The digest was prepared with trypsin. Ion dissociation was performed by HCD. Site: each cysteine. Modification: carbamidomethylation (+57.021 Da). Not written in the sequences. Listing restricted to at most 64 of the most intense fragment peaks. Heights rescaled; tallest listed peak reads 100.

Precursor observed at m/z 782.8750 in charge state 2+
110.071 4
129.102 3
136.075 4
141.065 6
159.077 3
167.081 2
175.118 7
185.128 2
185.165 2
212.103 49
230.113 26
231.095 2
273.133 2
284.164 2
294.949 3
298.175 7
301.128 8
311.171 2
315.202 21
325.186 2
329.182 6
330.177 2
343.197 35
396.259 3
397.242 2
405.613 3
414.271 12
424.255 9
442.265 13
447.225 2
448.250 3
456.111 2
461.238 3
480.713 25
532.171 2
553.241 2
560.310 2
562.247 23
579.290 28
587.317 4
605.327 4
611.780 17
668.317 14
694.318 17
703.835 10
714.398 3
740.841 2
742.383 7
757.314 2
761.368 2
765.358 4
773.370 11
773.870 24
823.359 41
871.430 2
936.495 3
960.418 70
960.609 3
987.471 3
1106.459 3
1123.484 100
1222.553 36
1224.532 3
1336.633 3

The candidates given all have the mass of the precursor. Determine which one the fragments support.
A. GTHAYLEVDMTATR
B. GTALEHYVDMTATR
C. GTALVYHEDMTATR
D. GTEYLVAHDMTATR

The answer is C.

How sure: 99%
Identified fragments: 175.118 y1 | 448.250 y4 | 579.290 y5 | 694.318 y6 | 823.359 y7 | 960.418 y8 | 480.713 y8(2+) | 1123.484 y9 | 562.247 y9(2+) | 1222.553 y10 | 611.780 y10(2+) | 668.317 y11(2+) | 703.835 y12(2+) | 159.077 b2 | 230.113 b3 | 343.197 b4 | 442.265 b5 | 605.327 b6 | 742.383 b7 | 871.430 b8 | 330.177 y3-NH3 | 1106.459 y9-NH3 | 553.241 y9-H2O(2+) | 141.065 b2-H2O | 212.103 b3-H2O | 325.186 b4-H2O | 424.255 b5-H2O | 587.317 b6-H2O | 315.202 a4 | 414.271 a5 | 773.870 precursor-H2O(2+) | 185.128 int(AL) | 273.133 int(YH-CO) | 301.128 int(YH) | 110.071 immonium H | 136.075 immonium Y